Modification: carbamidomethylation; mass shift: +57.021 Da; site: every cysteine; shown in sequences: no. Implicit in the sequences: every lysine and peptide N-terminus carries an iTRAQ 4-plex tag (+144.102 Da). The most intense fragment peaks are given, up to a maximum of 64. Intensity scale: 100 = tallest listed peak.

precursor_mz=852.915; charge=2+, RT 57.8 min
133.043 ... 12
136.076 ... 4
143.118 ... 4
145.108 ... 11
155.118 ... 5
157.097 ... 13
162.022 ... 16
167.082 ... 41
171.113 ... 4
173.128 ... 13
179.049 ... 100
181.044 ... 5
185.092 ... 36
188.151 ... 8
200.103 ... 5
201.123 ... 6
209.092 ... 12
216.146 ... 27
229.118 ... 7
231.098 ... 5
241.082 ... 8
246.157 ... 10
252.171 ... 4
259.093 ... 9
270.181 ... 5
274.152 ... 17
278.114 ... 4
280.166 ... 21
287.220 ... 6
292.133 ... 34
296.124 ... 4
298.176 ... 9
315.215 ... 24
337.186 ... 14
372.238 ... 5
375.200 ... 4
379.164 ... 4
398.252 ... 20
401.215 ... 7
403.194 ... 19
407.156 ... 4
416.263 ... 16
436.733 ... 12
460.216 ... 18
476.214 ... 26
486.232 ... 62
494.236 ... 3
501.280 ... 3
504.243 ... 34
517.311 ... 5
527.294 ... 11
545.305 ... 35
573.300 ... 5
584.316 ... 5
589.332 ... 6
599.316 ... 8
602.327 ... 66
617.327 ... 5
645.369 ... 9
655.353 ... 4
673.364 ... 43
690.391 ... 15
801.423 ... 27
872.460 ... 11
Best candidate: AVTEGAQAVEEPSIC
Reliability: 99%
Elemental formula: C68[13C]3H117N18[15N]O27S; Matched intensity: 69%; Cleavages seen: 12 of 14; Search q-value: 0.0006; Taxon: Homo sapiens; Measured neutral mass: 1703.815 Da; Stretches of unproven order: V9-E11
Fragment annotation:
m/z 133.043: imm. C(cam)
m/z 143.118: int. AV-CO
m/z 145.108: intact tag
m/z 157.097: int. PS-CO
m/z 167.082: int. PS-H2O
m/z 171.113: int. AV
m/z 173.128: int. VT-CO
m/z 179.049: y1
m/z 185.092: int. PS
m/z 188.151: a1
m/z 200.103: int. AQ
m/z 201.123: int. VT
m/z 216.146: b1
m/z 229.118: int. VE
m/z 231.098: int. TE
m/z 241.082: int. EE-H2O
m/z 259.093: int. EE
m/z 280.166: int. PSI-H2O
m/z 287.220: a2
m/z 292.133: y2
m/z 298.176: int. PSI
m/z 315.215: b2
m/z 379.164: y3
m/z 398.252: b3-H2O
m/z 416.263: b3
m/z 476.214: y4
m/z 517.311: a4
m/z 527.294: b4-H2O
m/z 545.305: b4
m/z 584.316: b5-H2O
m/z 602.327: b5
m/z 645.369: a6
m/z 655.353: b6-H2O
m/z 673.364: b6
m/z 801.423: b7
m/z 872.460: b8

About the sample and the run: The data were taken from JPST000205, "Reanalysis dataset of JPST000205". Material from Homo sapiens was analysed. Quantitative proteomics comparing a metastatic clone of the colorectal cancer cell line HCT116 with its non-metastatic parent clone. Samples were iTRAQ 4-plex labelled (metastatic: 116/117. Recorded for this sample: strain: HCT116; material: cells; health: colorectal cancer; itraq mix: metastatic clone (116, 117) vs non-metastatic parent clone (114, 115). Enzyme used for proteolysis: trypsin. MS used: LTQ Orbitrap Velos.